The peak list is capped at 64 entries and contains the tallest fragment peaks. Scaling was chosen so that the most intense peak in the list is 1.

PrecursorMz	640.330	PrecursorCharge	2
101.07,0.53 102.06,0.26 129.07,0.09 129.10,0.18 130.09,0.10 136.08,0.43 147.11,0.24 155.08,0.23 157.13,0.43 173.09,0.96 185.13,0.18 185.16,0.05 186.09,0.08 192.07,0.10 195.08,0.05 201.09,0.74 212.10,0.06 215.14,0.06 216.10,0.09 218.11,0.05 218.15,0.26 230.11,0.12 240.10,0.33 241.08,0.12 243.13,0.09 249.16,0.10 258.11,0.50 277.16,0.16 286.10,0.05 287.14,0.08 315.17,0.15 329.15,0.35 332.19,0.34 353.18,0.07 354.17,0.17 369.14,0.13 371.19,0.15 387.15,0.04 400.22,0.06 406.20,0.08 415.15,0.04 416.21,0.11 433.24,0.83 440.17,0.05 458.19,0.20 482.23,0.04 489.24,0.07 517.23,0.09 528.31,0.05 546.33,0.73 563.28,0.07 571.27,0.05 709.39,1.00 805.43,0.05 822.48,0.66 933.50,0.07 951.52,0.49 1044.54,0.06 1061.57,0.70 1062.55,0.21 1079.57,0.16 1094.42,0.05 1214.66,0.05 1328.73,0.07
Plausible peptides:
- AEQELYLTNAK (confidence 0.99)
Modifications: none | Theoretical neutral mass: 1278.6456 Da | Explained intensity: 84% | Bond coverage: 9 of 10 | From protein: ATP-dependent DNA helicase PcrA (pcrA, O34580) | Organism: Bacillus subtilis | Order taken from the database: A1-E2
Peak identities:
imm Q	101.07
imm E	102.06
y1-H2O	129.10
y1-NH3	130.09
imm Y	136.08
y1	147.11
a2	173.09
internal NA	186.09
b2	201.09
internal LT	215.14
internal TN	216.10
y2	218.15
internal EQ-CO	230.11
internal EQ-H2O	240.10
internal EL	243.13
internal LY-CO	249.16
internal EQ	258.11
internal LY	277.16
internal TNA	287.14
y3-NH3	315.17
b3	329.15
y3	332.19
internal QEL-H2O	353.18
internal EQE-H2O	369.14
internal QEL	371.19
internal EQE	387.15
internal LTNA	400.22
internal ELY	406.20
y4-NH3	416.21
y4	433.24
b4	458.19
y5-H2O	528.31
y5	546.33
b5	571.27
y6	709.39
y7	822.48
y8	951.52
y9-H2O	1061.57
y9-NH3	1062.55
y9	1079.57

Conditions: Sampled organism(s): Bacillus subtilis subsp. subtilis str. 168. Sample details: strain: 168. Proteins were subjected to digestion with trypsin. Instrument for these spectra: Q Exactive.